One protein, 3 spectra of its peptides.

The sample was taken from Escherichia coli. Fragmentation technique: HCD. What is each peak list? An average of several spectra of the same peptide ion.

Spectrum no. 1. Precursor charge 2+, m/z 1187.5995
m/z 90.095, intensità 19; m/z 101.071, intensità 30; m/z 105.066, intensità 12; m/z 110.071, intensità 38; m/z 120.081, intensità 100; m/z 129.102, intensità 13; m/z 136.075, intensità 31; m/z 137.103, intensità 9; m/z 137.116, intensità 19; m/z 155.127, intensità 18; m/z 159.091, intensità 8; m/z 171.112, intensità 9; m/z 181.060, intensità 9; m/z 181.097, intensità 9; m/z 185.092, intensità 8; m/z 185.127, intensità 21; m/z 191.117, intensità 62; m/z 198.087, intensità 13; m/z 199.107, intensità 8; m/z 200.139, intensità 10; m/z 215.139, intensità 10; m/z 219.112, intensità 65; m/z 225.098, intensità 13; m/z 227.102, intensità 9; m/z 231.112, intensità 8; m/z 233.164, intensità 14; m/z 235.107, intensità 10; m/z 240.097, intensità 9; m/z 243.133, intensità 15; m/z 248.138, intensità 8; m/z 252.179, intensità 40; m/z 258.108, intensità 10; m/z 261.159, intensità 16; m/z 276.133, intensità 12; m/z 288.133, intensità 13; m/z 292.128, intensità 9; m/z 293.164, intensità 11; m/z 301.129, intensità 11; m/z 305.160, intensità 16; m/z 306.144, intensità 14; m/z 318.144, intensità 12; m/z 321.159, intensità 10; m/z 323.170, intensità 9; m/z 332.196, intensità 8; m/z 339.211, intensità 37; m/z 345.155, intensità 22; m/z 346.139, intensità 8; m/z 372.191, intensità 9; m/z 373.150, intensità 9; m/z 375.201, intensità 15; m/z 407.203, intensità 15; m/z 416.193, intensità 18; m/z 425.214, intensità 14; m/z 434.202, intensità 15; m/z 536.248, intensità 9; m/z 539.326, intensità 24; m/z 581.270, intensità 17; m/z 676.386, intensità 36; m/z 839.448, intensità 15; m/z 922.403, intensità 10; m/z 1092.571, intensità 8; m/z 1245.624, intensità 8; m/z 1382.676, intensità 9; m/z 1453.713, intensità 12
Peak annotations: 155.13 y(1), 252.18 y(2), 339.21 y(3), 539.33 y(5), 676.39 y(6), 839.45 y(7), 1382.68 y(12), 1453.71 y(13), 219.11 b(2), 306.14 b(3), 434.20 b(4), 581.27 b(5), 137.12 y(1)-H2O, 288.13 b(3)-H2O, 416.19 b(4)-H2O, 191.12 a(2), 185.09 internal-SP, 185.13 internal-LA, 225.10 internal-HS, 233.16 internal-FL-CO, 235.11 internal-FS, 240.10 internal-EQ-H2O, 248.14 internal-QF-CO, 258.11 internal-EQ, 261.16 internal-FL, 276.13 internal-QF, 292.13 internal-QY, 301.13 internal-YH, 375.20 internal-FLN, 425.21 internal-HSIS, 101.07 imm(Q), 110.07 imm(H), 120.08 imm(F), 136.08 imm(Y)
Plausible peptides:
- AFSQFLNLANTAEQYHSISPK(+8)	firm, 99%

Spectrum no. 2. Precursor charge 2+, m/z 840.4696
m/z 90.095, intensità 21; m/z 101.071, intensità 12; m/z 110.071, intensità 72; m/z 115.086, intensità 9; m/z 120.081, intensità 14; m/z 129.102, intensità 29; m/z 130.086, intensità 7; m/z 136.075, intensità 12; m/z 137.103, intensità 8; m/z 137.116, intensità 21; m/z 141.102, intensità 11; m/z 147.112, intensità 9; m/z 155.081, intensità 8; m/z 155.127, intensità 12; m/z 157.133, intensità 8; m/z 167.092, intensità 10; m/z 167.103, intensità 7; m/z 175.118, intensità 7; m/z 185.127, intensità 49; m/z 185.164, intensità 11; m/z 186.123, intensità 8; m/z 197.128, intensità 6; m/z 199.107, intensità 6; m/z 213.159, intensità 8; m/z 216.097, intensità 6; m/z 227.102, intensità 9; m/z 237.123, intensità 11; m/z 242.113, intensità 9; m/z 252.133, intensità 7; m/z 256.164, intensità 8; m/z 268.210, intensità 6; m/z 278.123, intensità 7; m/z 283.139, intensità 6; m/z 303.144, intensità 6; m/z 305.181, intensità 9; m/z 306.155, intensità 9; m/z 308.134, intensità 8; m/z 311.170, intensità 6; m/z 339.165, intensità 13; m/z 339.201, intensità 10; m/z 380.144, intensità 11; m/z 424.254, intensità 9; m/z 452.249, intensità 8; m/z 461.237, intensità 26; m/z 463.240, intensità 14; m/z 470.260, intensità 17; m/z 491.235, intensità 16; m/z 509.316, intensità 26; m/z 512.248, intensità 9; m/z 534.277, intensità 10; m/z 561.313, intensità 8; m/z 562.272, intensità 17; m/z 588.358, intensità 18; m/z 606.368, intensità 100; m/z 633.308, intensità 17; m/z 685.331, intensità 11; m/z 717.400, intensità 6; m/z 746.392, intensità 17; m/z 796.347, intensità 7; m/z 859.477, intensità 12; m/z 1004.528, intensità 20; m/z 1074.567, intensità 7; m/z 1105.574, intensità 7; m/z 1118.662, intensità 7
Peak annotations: 155.13 y(1), 268.21 y(2), 509.32 y(5), 606.37 y(6), 1118.66 y(11), 283.14 b(4), 491.24 b(6), 562.27 b(7), 633.31 b(8), 746.39 b(9), 859.48 b(10), 1074.57 b(12), 137.12 y(1)-H2O, 588.36 y(6)-H2O, 717.40 y(7)-NH3, 463.24 a(6), 534.28 a(7), 242.11 internal-PGS, 252.13 internal-PPG, 256.16 internal-AAL, 306.16 internal-PAH, 339.17 internal-PPGS, 452.25 internal-PPGSL, 561.31 internal-PAHAAL, 101.07 imm(Q), 110.07 imm(H)
Plausible peptides:
- GGAPAHAALLSQPPGSLK(+8)	firm, 99%

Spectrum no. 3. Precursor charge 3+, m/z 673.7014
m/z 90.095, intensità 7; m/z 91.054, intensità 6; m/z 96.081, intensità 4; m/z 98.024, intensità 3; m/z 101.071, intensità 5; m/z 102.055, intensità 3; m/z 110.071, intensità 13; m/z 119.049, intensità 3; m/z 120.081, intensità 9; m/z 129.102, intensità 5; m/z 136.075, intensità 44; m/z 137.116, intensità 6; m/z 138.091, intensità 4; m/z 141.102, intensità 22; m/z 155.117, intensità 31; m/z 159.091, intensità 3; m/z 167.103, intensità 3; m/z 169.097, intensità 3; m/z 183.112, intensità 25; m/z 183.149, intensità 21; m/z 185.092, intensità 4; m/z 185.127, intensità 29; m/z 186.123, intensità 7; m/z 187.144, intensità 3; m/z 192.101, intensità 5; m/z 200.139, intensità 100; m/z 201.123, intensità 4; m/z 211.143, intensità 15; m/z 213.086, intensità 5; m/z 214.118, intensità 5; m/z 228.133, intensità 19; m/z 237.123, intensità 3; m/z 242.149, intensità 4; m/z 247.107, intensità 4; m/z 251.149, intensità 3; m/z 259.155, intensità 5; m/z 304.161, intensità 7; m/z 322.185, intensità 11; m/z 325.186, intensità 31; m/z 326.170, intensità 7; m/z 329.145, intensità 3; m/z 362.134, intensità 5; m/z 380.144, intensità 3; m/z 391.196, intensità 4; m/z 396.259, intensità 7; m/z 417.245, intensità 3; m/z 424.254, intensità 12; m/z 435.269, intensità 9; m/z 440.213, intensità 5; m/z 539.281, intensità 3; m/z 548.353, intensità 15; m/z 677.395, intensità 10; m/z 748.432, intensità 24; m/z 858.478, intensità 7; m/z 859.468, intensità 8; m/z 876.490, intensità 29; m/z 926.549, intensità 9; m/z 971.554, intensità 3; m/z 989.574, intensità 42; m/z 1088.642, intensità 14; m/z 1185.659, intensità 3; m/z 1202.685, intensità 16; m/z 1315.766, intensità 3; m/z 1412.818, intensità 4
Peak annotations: 185.13 y(1), 322.19 y(2), 435.27 y(3), 548.35 y(4), 677.40 y(5), 748.43 y(6), 876.49 y(7), 989.57 y(8), 1088.64 y(9), 1202.69 y(10), 1315.77 y(11), 1412.82 y(12), 228.13 b(2), 391.20 b(3), 858.48 y(7)-H2O, 859.47 y(7)-NH3, 1185.66 y(10)-NH3, 200.14 a(2), 183.15 internal-PL-CO, 185.09 internal-DP-CO, 186.12 internal-NV-CO, 211.14 internal-PL, 213.09 internal-DP, 214.12 internal-NV, 242.15 internal-LQ, 251.15 internal-LH, 325.19 internal-PLN, 326.17 internal-DPL, 329.15 internal-QAE, 362.13 internal-YTD-H2O, 380.14 internal-YTD, 424.25 internal-PLNV, 440.21 internal-DPLN, 101.07 imm(Q), 102.06 imm(E), 110.07 imm(H), 136.08 imm(Y)
Plausible peptides:
- NIYTDPLNVLQAELLHR(+10)	firm, 99%

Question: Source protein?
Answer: Phosphoenolpyruvate carboxylase (ppc, P00864).

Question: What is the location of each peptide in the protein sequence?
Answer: AFSQFLNLANTAEQYHSISPK (74-94), GGAPAHAALLSQPPGSLK (588-605), NIYTDPLNVLQAELLHR (833-849).

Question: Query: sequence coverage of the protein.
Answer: 56 of its 883 residues (6%).